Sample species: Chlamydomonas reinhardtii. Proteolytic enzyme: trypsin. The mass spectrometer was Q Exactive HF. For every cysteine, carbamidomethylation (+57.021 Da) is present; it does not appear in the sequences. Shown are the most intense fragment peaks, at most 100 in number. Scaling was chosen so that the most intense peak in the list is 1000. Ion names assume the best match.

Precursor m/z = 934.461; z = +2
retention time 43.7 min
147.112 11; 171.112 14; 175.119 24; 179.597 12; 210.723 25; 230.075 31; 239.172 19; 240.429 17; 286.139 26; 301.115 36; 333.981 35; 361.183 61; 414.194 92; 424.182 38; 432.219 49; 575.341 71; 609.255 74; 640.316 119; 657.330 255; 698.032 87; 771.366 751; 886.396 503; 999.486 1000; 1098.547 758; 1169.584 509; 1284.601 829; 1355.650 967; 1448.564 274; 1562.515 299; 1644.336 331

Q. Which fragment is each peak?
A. {"175.119": "y1", "361.183": "y3", "432.219": "y4", "657.330": "y6", "771.366": "y7", "886.396": "y8", "999.486": "y9", "1098.547": "y10", "1169.584": "y11", "1284.601": "y12", "1355.650": "y13", "171.112": "b2", "286.139": "b3", "230.075": "internal DN", "301.115": "internal ADN", "414.194": "internal ADNL"}

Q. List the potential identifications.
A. {"VADNLADAVLDNPQAGER": "99%"}

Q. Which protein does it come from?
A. MI domain-containing protein (CHLRE_09g415800v5, A0A2K3DG12), residues 364 to 381.

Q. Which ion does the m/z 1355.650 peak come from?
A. It is y13 at m/z 1355.650: the last 13 residues (ADAVLDNPQAGER), charge 1+.